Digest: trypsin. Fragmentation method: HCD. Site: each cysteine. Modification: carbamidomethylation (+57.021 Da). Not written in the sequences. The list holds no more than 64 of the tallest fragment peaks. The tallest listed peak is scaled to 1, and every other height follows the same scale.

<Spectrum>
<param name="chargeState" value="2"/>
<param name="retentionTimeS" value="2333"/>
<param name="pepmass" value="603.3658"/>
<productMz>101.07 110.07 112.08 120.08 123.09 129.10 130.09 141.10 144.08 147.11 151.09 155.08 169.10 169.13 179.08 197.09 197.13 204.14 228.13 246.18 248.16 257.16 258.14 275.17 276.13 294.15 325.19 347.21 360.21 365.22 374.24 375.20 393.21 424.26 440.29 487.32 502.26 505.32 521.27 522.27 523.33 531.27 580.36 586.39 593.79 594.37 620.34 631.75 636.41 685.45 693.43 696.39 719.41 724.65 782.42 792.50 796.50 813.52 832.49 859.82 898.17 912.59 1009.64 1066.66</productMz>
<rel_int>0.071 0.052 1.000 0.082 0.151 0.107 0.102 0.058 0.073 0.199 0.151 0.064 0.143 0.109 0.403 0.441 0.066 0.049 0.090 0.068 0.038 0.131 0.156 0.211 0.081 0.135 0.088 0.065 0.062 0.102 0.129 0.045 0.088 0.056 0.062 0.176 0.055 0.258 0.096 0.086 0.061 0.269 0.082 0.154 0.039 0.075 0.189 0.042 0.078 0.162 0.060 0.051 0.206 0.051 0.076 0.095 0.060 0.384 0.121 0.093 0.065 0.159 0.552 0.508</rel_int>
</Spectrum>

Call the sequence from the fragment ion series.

From precursor m/z 603.3658 and charge 2+, the neutral mass comes to 1204.717 Da.

y series, reading in from the C-terminus, initial value water plus a proton (19.018):
y1 147.11: +128.09 = K
y2 275.17: +128.06 = Q
y3 374.24: +99.07 = V
y4 487.32: +113.08 = L/I
y5 586.39: +99.07 = V
y6 685.45: +99.06 = V
y7 813.52: +128.07 = Q
y8 912.59: +99.07 = V
y9 1009.64: +97.05 = P
y10 1066.66: +57.02 = G
Step from the last y ion to MH+: 139.06 = P with the terminal +42.01

b ladder (N-terminus first), start = proton (1.007):
b? 197.09: +196.08 = a gap, left open
b? 294.15: +97.06 = P
b? 393.21: +99.06 = V
b? 521.27: +128.06 = Q
b? 620.34: +99.07 = V
b? 719.41: +99.07 = V
b? 832.49: +113.08 = L/I
Beyond the last b ion, up to the whole peptide (MH+, less water): 355.22 = a gap, left open

The peptide in the match is [+42.0106]-PGPVQVVLVQK, at 1204.718 Da by calculation. Note that the steps do not separate L from I.

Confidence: very strong, 99%
Fragment matches: 112.08 a1 | 1009.64 y9 | 1066.66 y10 | 197.09 b2 | 179.08 b2-H2O | 813.52 y7 | 505.32 y9(2+) | 275.17 y2 | 719.41 b7 | 147.11 y1 | 620.34 b6 | 487.32 y4 | 685.45 y6 | 912.59 y8 | 258.14 y2-NH3 | 586.39 y5 | 169.10 a2 | 294.15 b3 | 257.16 y2-H2O | 374.24 y3 | 832.49 b8 | 169.13 internal PV-CO | 129.10 y1-H2O | 365.22 a4 | 130.09 y1-NH3 | 521.27 b5 | 228.13 internal VQ | 393.21 b4 | 325.19 internal PVQ | 276.13 b3-H2O | 636.41 internal PVQVVL | 101.07 Q immonium | 197.13 internal PV | 155.08 internal GP | 440.29 internal QVVL | 523.33 internal PVQVV | 796.50 y7-NH3 | 424.26 internal PVQV | 375.20 b4-H2O